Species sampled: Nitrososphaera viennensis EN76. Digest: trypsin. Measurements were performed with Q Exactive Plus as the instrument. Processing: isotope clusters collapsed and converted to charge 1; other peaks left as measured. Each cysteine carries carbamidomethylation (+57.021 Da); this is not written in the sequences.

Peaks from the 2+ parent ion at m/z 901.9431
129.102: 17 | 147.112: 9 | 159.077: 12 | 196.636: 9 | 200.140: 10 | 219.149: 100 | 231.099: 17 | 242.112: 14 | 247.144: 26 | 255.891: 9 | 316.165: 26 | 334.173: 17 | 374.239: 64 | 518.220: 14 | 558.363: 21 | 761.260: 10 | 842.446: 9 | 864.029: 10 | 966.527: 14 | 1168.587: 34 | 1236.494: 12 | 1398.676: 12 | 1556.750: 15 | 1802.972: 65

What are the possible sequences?
FVSATESDSGTYAINLK
Est. probability: 0.99

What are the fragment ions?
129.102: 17 y1-H2O | 147.112: 9 y1 | 159.077: 12 internal SA | 196.636: 9 ? | 200.140: 10 ? | 219.149: 100 a2 | 231.099: 17 internal TE | 242.112: 14 ? | 247.144: 26 b2 | 255.891: 9 ? | 316.165: 26 b3-H2O | 334.173: 17 b3 | 374.239: 64 y3 | 518.220: 14 ? | 558.363: 21 y5 | 761.260: 10 ? | 842.446: 9 ? | 864.029: 10 ? | 966.527: 14 y9 | 1168.587: 34 y11 | 1236.494: 12 ? | 1398.676: 12 y13 | 1556.750: 15 y15 | 1802.972: 65 ?

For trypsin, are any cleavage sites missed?
No.

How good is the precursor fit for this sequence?
Since the calculated m/z is 901.9440, the error works out to -1.0 ppm.

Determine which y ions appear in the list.
y1, y3, y5, y9, y11, y13 and y15.